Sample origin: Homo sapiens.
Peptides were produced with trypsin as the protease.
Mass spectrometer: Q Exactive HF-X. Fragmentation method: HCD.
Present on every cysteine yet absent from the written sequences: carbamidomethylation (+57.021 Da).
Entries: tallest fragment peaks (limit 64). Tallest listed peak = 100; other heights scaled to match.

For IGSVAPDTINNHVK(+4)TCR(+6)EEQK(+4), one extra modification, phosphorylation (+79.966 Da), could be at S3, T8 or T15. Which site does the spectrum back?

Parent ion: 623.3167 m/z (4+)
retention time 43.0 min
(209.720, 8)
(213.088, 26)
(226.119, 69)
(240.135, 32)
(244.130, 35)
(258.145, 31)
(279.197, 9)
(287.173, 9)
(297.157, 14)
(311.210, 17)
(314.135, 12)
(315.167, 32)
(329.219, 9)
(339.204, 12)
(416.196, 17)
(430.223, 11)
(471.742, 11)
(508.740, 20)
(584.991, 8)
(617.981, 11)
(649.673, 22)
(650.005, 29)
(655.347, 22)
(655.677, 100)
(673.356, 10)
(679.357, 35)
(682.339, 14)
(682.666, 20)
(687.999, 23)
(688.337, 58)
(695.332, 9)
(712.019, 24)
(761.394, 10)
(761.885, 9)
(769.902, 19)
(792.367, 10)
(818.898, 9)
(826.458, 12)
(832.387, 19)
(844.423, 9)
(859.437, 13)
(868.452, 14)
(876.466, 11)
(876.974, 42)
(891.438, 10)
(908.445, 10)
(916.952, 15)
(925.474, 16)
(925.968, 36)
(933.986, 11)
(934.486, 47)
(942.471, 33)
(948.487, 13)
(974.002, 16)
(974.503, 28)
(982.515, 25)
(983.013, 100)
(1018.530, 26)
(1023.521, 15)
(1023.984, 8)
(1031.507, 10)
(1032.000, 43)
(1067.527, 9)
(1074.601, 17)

The position is T15, as in IGSVAPDTINNHVK(+4)T(ph)CR(+6)EEQK(+4). ion(s): y11²⁺ at 761.885 and y12²⁺ at 818.898 | fits: T15 | does not fit: T8. Take y16³⁺ at 688.337, y14²⁺ at 925.968 and y16²⁺ at 1032.000: this evidence fits T15 and not S3.

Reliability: firm
Assignments: 213.088: internal-PD | 226.119: internal-GSV-H2O | 240.135: b3-H2O | 244.130: internal-GSV | 258.145: b3 | 279.197: y2 | 314.135: internal-PDT | 315.167: internal-GSVA | 339.204: b4-H2O | 430.223: y6²⁺ | 471.742: y7-H3PO4²⁺ | 688.337: y16³⁺ | 712.019: y17³⁺ | 761.885: y11²⁺ | 769.902: y12-H3PO4²⁺ | 818.898: y12²⁺ | 826.458: y13-H3PO4²⁺ | 859.437: y6 | 876.974: y14-H3PO4²⁺ | 916.952: y14-H2O²⁺ | 925.968: y14²⁺ | 934.486: y15-H3PO4²⁺ | 942.471: y7-H3PO4 | 983.013: y16-H3PO4²⁺ | 1018.530: y17-H3PO4²⁺ | 1032.000: y16²⁺ | 1067.527: y17²⁺ | 1074.601: y8-H3PO4